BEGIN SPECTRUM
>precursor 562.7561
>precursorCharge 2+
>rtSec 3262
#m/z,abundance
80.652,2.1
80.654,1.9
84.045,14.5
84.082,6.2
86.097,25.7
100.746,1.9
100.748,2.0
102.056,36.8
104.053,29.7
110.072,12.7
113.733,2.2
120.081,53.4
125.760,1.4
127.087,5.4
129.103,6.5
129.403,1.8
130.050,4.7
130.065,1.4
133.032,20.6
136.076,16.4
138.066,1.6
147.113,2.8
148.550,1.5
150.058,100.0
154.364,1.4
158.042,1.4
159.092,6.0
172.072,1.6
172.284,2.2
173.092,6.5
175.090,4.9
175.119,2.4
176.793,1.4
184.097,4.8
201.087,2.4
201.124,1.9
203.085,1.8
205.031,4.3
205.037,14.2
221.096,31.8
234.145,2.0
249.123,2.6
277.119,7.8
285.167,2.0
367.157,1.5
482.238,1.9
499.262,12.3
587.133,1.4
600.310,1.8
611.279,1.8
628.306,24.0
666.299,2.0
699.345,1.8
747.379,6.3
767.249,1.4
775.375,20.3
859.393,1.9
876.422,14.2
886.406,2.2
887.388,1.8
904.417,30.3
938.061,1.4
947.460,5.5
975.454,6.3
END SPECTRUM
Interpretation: QRVDEFEAM (prob. 0.99)
Modified residues: none | Elemental formula: C47H73N13O17S | Mass error: +0.7 ppm | Share of listed intensity explained: 70% | Cleavages seen: 6 of 8 | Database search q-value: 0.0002 | Order not shown by the fragments: Q1-R2, V3-D4
Fragment annotation:
* 84.045 = E-H2O immonium
* 102.056 = E immonium
* 104.053 = M immonium
* 120.081 = F immonium
* 150.058 = y1
* 173.092 = int(EA-CO)
* 201.087 = int(EA)
* 203.085 = y2-H2O
* 221.096 = y2
* 249.123 = int(EF-CO)
* 277.119 = int(EF)
* 285.167 = b2
* 482.238 = b4-NH3
* 499.262 = b4
* 600.310 = a5
* 611.279 = b5-NH3
* 628.306 = b5
* 747.379 = a6
* 775.375 = b6
* 876.422 = a7
* 886.406 = b7-H2O
* 887.388 = b7-NH3
* 904.417 = b7
* 947.460 = a8
* 975.454 = b8

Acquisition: Digestion was done with trypsin. The mass spectrometer used for acquisition was Q Exactive.